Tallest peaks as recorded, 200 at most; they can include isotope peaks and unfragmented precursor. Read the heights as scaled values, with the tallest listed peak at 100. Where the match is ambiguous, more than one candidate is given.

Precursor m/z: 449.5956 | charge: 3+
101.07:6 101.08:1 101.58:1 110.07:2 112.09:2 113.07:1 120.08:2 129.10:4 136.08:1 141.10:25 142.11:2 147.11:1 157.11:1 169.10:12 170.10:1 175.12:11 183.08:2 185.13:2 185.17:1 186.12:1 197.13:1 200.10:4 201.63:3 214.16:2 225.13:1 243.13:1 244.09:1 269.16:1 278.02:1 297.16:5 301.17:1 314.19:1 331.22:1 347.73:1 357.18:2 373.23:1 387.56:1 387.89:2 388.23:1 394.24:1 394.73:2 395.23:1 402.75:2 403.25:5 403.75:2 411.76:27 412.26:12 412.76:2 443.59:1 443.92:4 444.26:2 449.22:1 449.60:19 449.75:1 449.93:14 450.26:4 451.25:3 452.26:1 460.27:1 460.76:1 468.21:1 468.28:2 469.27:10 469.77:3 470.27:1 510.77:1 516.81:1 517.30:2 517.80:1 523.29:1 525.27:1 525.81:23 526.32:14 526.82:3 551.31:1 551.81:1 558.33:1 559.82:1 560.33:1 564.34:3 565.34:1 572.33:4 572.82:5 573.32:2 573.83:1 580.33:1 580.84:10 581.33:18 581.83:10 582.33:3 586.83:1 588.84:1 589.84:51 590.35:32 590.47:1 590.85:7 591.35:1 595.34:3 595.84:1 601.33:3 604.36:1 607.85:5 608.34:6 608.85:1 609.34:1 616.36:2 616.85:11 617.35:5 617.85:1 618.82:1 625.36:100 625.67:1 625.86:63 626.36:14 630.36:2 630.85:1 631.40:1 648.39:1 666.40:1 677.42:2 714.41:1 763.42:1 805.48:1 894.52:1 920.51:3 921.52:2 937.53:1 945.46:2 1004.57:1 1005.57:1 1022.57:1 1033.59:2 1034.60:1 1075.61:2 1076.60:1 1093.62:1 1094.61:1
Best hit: PAQLDQLLHRR - confident
Mods: none; Molecular formula: C58H99N21O16; Mass error: +5.3 ppm; Bond coverage: 9 of 10; Source protein: Pyruvate, phosphate dikinase (SAMN02745219_00017, A0A1M6A5N3); Location: 370-380
Peaks accounted for: 101.07 is imm(Q) | 110.07 is imm(H) | 112.09 is imm(R-NH3) | 141.10 is a2+ | 142.11 is a2+ isotope | 157.11 is y1-H2O+ | 169.10 is b2+ | 170.10 is b2+ isotope | 175.12 is y1+ | 200.10 is int. AQ | 244.09 is int. DQ | 269.16 is a3+ | 297.16 is b3+ | 314.19 is y2-NH3+ | 331.22 is y2+ | 347.73 is y5++ | 357.18 is int. QLD | 403.25 is y6-NH3++ | 403.75 is y6-NH3++ isotope | 411.76 is y6++ | 412.26 is y6++ isotope | 412.76 is y6++ 2nd isotope | 443.59 is precursor-H2O+++ | 443.92 is precursor-NH3+++ | 444.26 is precursor-NH3+++ isotope | 449.60 is precursor+++ | 449.93 is precursor+++ isotope | 450.26 is precursor+++ 2nd isotope | 451.25 is y3-NH3+ | 452.26 is y3-NH3+ isotope | 460.27 is y7-H2O++ | 460.76 is y7-NH3++ | 468.28 is y3+ | 469.27 is y7++ | 469.77 is y7++ isotope | 470.27 is y7++ 2nd isotope | 516.81 is y8-H2O++ | 517.30 is y8-NH3++ | 517.80 is y8-NH3++ isotope | 525.27 is b5+ | 525.81 is y8++ | 526.32 is y8++ isotope | 526.82 is y8++ 2nd isotope | 564.34 is y4-NH3+ | 565.34 is y4-NH3+ isotope | 580.84 is y9-H2O++ | 581.33 is y9-NH3++ | 581.83 is y9-NH3++ isotope | 582.33 is y9-NH3++ 2nd isotope | 586.83 is b10++ | 589.84 is y9++ | 590.35 is y9++ isotope | 590.85 is y9++ 2nd isotope | 591.35 is y9++ 3rd isotope | 616.36 is y10-H2O++ | 616.85 is y10-NH3++ | 617.35 is y10-NH3++ isotope | 617.85 is y10-NH3++ 2nd isotope | 625.36 is y10++ | 625.86 is y10++ isotope | 626.36 is y10++ 2nd isotope | 677.42 is y5-NH3+ | 805.48 is y6-NH3+ | 920.51 is y7-NH3+ | 921.52 is y7-NH3+ isotope | 937.53 is y7+ | 1033.59 is y8-NH3+ | 1034.60 is y8-NH3+ isotope

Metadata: Sample organism: Desulfofundulus sp. TPOSR. Sample details: strain: TPOSR (DSM 110707); genome: GCF_011393055.1; material: cells; treatment: lactate (20 mM) as electron donor; time: mid-exponential phase. Digestion was done with trypsin. MS2 spectra: HCD, acquired on Orbitrap Exploris 480.